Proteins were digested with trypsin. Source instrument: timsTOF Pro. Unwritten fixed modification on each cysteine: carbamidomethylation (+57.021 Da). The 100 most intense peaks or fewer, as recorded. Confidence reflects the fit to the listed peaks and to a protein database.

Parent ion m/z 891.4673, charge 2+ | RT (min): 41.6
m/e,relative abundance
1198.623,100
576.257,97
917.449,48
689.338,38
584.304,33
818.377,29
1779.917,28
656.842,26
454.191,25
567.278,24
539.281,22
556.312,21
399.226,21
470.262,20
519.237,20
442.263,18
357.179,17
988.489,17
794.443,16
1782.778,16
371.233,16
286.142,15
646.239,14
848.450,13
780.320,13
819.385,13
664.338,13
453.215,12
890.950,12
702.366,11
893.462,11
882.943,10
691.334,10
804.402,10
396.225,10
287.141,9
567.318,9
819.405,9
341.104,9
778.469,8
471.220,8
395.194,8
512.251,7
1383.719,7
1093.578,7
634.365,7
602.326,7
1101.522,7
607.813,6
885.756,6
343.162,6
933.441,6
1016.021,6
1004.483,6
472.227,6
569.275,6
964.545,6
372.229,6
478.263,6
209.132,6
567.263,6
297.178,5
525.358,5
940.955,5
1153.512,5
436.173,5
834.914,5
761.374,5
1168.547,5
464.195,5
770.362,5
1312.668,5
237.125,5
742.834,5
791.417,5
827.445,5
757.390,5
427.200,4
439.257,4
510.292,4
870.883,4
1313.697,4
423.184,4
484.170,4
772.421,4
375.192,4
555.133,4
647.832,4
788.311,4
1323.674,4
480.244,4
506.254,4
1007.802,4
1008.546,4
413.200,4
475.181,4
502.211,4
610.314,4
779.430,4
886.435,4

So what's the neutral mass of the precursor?
Result 1780.920 Da; calc: (m/z − 1.00728) × 2.

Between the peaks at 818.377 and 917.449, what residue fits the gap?
The separation is 99.072, consistent with valine (V) at residue mass 99.068.

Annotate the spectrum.
- 1198.623: y11
- 576.257: y5
- 917.449: y8
- 689.338: y6
- 584.304: b6
- 818.377: y7
- 656.842: y12(2+)
- 567.278: b6-17
- 556.312: a6
- 399.226: b4
- 470.262: b5
- 519.237: y4
- 442.263: a5
- 988.489: y9
- 794.443: b8
- 286.142: b3
- 848.450: b9-17
- 819.385: y7 M+1
- 664.338: b7-17
- 882.943: precursor-17(2+)
- 396.225: IANP internal
- 1383.719: y13
- 1093.578: b11
- 964.545: b10
- 1312.668: y12
- 510.292: PIAVE internal
- 647.832: y12-18(2+)
- 502.211: y4-17

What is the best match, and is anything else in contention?
GLDIANPIAVEIGPSCR
Confidence in the match: 99%